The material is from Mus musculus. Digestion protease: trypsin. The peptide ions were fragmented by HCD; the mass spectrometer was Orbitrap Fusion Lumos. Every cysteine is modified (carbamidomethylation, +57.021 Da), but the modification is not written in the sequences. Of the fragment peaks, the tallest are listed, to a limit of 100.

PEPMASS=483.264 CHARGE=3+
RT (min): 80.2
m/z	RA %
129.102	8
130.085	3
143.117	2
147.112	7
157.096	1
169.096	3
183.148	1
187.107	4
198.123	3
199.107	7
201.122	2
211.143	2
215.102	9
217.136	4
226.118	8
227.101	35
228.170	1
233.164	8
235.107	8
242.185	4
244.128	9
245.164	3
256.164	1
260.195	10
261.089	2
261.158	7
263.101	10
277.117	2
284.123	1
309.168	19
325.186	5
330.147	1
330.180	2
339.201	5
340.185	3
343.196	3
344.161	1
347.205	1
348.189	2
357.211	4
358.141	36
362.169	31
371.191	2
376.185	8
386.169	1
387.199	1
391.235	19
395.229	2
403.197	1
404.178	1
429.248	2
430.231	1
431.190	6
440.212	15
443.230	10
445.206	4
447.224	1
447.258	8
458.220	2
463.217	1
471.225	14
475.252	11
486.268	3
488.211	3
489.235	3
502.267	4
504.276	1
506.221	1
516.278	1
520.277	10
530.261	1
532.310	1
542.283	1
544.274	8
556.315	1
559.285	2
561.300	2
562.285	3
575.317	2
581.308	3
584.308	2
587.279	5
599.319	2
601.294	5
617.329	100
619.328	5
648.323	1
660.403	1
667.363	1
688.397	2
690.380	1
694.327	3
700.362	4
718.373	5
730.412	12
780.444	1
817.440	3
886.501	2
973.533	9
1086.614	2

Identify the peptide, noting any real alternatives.
VDFLSK(fo)LPEMLK
How sure: 0.90

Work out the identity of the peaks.
y1-H2O	129.102
y1-NH3	130.085
y1	147.112
LP-CO internal	183.148
a2	187.107
PE-CO internal	199.107
LS internal	201.122
LP internal	211.143
b2	215.102
SK(fo)-H2O internal	226.118
PE internal	227.101
FL-CO internal	233.164
DF-CO internal	235.107
y2-H2O	242.185
SK(fo) internal	244.128
y2	260.195
EM internal	261.089
FL internal	261.158
DF internal	263.101
y5++	309.168
FLS-H2O internal	330.180
LSK(fo)-H2O internal	339.201
LPE internal	340.185
b3-H2O	344.161
FLS internal	348.189
LSK(fo) internal	357.211
PEM internal	358.141
b3	362.169
DFL internal	376.185
y3	391.235
a4	447.258
DFLS internal	463.217
LPEM internal	471.225
b4	475.252
y4-H2O	502.267
FLSK(fo) internal	504.276
y4	520.277
b5-H2O	544.274
b5	562.285
y5-H2O	599.319
y5	617.329
a6	690.380
b6-H2O	700.362
b6	718.373
y6	730.412
y7	886.501
y8	973.533
y9	1086.614